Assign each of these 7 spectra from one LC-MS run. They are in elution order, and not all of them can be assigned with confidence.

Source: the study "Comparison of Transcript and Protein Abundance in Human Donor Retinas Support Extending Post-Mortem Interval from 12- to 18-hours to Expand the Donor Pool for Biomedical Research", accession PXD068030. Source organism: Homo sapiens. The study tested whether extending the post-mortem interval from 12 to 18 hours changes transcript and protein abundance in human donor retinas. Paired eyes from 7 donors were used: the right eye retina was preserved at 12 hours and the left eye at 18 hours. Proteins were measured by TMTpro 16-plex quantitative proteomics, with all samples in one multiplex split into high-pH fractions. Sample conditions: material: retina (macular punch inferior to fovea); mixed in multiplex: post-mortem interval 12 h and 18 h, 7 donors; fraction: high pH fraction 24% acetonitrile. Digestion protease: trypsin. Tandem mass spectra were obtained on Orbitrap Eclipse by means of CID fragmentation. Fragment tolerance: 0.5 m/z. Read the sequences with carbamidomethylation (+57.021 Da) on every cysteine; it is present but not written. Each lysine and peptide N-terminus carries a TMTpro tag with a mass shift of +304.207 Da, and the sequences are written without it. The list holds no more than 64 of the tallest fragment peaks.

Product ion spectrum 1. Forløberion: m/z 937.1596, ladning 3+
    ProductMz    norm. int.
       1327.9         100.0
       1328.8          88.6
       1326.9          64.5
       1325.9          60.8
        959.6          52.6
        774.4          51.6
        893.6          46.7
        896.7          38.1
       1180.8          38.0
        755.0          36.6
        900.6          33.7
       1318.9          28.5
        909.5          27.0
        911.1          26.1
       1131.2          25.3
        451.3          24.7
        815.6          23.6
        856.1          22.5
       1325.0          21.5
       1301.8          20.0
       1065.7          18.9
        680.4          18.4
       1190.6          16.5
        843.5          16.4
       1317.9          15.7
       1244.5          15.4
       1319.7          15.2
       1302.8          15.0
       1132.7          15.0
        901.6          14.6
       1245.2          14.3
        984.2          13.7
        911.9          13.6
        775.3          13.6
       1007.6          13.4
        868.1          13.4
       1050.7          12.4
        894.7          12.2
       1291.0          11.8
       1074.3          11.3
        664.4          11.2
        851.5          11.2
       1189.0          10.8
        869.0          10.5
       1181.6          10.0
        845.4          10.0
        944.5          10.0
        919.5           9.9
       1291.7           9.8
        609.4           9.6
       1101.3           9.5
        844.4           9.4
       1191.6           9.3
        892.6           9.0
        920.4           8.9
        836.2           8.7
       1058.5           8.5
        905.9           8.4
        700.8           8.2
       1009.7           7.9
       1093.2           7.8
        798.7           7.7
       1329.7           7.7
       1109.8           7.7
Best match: GAQVNAVNQN(+0.98)GCTPLHYAASK
Posterior probability: 95%
Next best: -
Calculated monoisotopic mass: 2808.4474 Da
Bond coverage: 10 of 20
Peak assignments:
451.3  y1
609.4  y3
680.4  y4
755.0  y11^2+
774.4  b5
775.3  b5 iso1
843.5  y5
844.4  y5 iso1
845.4  b6
944.5  b7
984.2  b16^2+
1009.7  y16-H2O^2+
1065.7  b17^2+
1101.3  b18^2+
1190.6  y8
1191.6  y8 iso1
1291.7  y9
1301.8  b10
1302.8  b10 iso1

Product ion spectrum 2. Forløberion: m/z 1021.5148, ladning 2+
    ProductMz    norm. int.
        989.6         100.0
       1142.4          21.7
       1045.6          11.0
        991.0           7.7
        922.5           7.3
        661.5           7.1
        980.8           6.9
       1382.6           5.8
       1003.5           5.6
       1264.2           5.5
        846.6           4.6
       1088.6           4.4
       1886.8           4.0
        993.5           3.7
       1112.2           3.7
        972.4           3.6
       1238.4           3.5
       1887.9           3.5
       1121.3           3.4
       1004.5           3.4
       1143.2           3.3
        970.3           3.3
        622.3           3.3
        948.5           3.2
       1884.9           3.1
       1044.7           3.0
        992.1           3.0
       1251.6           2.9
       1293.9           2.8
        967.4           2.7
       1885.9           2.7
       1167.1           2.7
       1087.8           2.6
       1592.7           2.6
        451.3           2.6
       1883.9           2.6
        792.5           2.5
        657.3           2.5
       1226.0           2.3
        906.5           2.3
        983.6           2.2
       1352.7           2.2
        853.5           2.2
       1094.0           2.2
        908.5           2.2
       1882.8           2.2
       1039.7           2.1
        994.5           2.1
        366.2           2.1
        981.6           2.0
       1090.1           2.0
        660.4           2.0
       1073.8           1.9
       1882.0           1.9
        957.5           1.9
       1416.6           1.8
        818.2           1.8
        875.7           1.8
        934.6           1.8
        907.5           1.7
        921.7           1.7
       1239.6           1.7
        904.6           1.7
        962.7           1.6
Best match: SAYGGLQTSSYLM(+15.99)STR
Posterior probability: 55%
Next best: other - 45%
Peak assignments:
853.5  b6

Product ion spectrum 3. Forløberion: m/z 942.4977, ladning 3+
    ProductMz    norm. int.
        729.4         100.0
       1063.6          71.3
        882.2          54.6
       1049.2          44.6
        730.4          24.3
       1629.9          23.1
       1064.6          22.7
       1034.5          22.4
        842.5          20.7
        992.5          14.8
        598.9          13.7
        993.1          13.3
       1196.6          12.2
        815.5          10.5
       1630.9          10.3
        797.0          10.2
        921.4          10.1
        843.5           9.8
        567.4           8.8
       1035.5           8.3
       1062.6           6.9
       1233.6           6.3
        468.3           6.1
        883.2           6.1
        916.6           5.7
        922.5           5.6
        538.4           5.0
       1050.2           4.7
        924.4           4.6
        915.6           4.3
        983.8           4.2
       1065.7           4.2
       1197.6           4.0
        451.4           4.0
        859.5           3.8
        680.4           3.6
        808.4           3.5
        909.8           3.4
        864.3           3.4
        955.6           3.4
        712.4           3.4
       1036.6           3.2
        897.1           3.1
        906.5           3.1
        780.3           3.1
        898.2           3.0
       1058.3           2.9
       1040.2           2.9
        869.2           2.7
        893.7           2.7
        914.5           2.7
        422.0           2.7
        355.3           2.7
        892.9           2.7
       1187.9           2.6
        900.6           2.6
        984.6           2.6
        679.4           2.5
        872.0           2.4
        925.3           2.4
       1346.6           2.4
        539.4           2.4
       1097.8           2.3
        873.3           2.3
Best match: GPTGIEGFP(+15.99)GP(+15.99)P(+15.99)GLP(+15.99)GAIIPGQTGNR
Posterior probability: 40%
Next best: other - 60%
Peak assignments:
598.9  y12^2+
729.4  y7
797.0  y16^2+
815.5  b14^2+
842.5  y8
843.5  y8 iso1
859.5  b6
872.0  b15^2+
882.2  y18^2+
900.6  b16^2+
916.6  b7
992.5  b18^2+
1049.2  b19^2+
1063.6  b8
1064.6  b8 iso1
1097.8  b20^2+
1196.6  y12
1197.6  y12 iso1
1233.6  b10
1346.6  b11
1629.9  b14
1630.9  b14 iso1

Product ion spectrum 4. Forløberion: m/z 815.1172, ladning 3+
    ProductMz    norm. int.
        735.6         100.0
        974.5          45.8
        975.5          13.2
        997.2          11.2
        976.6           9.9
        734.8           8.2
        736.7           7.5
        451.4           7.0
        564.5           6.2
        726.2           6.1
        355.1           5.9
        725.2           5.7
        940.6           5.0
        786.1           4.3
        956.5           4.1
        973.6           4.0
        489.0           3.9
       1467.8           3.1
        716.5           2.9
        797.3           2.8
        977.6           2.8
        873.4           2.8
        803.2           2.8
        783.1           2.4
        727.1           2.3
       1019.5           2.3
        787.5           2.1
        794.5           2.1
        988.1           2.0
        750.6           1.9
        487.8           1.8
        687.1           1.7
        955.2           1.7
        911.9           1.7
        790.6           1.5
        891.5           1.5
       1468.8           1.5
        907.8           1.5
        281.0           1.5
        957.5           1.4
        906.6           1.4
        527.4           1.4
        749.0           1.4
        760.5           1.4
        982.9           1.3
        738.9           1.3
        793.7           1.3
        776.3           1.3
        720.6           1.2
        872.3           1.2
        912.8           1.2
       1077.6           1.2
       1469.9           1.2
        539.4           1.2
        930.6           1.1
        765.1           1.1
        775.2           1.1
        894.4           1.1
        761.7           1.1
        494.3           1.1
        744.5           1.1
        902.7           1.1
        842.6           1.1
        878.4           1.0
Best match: DGPN(+0.98)ALTPPPTTPEWIK
Posterior probability: 90%
Next best: -
Calculated monoisotopic mass: 2442.3292 Da
Bond coverage: 6 of 16
Peak assignments:
451.4  y1
489.0  y5^2+
564.5  y2
734.8  b12^2+
735.6  y10^2+
783.1  b13^2+
786.1  y11^2+
873.4  b6
940.6  b15^2+
956.5  b7-H2O
957.5  b7-H2O iso1
974.5  b7
975.5  b7 iso1
976.6  y5
977.6  y5 iso1
988.1  b16-H2O^2+
997.2  b16^2+
1467.8  b12
1468.8  b12 iso1

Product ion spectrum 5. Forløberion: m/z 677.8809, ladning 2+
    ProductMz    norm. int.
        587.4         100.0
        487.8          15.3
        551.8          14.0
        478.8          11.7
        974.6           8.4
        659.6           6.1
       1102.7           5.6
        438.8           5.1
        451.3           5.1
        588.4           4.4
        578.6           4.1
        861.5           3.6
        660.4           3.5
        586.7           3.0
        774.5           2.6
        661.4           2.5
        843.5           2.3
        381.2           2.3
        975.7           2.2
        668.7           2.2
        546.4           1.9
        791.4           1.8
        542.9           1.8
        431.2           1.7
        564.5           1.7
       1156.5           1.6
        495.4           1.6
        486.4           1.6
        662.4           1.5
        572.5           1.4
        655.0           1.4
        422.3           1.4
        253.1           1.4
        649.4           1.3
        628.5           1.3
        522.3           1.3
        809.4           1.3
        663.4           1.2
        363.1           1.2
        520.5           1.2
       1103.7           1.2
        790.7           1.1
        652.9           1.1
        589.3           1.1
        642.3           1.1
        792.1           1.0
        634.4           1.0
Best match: QILDSLQAY
Posterior probability: 90%
Next best: -
Calculated monoisotopic mass: 1353.7465 Da
Bond coverage: 5 of 8
Specificity: one end was not made by the enzyme
Peak assignments:
253.1  y2
381.2  y3
659.6  b3
660.4  b3 iso1
774.5  b4
843.5  b5-H2O
861.5  b5
974.6  b6
975.7  b6 iso1
1102.7  b7
1103.7  b7 iso1

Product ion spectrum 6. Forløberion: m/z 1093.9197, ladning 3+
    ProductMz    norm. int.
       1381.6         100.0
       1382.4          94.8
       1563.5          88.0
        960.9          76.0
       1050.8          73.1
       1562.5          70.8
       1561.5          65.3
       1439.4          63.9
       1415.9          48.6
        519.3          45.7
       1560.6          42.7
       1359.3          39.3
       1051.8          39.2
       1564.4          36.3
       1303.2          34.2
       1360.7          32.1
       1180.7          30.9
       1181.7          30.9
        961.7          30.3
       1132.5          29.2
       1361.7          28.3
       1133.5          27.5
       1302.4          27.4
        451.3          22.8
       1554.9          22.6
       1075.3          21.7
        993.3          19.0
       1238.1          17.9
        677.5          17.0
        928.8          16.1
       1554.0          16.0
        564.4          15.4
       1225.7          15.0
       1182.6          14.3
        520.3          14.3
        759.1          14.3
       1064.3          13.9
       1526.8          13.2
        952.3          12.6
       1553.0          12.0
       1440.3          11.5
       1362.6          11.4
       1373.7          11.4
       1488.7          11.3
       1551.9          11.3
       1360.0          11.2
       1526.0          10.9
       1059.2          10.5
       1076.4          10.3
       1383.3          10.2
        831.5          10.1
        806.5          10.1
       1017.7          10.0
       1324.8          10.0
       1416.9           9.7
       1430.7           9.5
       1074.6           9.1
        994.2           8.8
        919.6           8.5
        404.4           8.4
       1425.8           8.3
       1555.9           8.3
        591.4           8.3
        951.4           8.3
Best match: VN(+0.98)NVVWDLDRPLEEDCTLELLK
Posterior probability: 75%
Next best: VNN(+0.98)VVWDLDRPLEEDCTLELLK - 20%
Peak assignments (top candidate):
404.4  b1
451.3  y1
519.3  b2
520.3  b2 iso1
564.4  y2
677.5  y3
759.1  b10^2+
806.5  y4
831.5  b5
919.6  y5
928.8  b13^2+
960.9  y13^2+
993.3  b14^2+
1050.8  b15^2+
1074.6  y15^2+
1132.5  b7
1180.7  y7
1302.4  b19^2+
1360.7  b9
1361.7  b9 iso1
1381.6  y20^2+

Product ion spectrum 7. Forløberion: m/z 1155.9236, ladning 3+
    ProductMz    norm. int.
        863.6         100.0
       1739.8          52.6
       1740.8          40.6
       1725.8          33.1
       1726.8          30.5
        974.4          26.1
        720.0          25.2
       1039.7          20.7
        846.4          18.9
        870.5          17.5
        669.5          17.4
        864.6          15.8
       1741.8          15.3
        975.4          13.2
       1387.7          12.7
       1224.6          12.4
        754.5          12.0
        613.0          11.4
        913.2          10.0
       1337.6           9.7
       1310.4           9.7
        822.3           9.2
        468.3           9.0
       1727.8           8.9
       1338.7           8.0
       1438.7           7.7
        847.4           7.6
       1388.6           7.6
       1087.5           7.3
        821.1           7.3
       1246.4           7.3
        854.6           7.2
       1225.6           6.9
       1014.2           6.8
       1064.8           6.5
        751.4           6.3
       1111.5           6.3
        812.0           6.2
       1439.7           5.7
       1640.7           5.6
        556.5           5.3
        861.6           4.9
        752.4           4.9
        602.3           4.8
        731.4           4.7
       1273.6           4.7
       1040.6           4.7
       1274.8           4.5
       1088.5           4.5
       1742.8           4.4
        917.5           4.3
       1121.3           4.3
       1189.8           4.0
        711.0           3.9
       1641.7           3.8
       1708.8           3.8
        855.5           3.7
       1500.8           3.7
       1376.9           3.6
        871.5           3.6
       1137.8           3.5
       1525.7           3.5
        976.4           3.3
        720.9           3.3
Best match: YPSVACEILTSDVPQINDALGADESLLNR picked at isotope +1
Posterior probability: 99%
Next best: -
Calculated monoisotopic mass: 3463.7466 Da
Bond coverage: 19 of 28
Peak assignments:
468.3  b1
602.3  y5
613.0  b8^2+
669.5  b9^2+
720.0  b10^2+
731.4  y6
751.4  b4
822.3  b5
846.4  y7
847.4  y7 iso1
863.6  y16^2+
870.5  b13^2+
913.2  y17^2+
917.5  y8
974.4  y9
975.4  y9 iso1
1014.2  y19^2+
1039.7  b16^2+
1064.8  y20^2+
1087.5  y10
1088.5  y10 iso1
1111.5  b7
1189.8  b19^2+
1224.6  b8
1225.6  b8 iso1
1273.6  y12
1310.4  b22^2+
1337.6  b9
1338.7  b9 iso1
1387.7  y13
1388.6  y13 iso1
1438.7  b10
1439.7  b10 iso1
1500.8  y14
1525.7  b11
1640.7  b12
1641.7  b12 iso1
1708.8  y16-NH3
1725.8  y16
1726.8  y16 iso1
1739.8  b13
1740.8  b13 iso1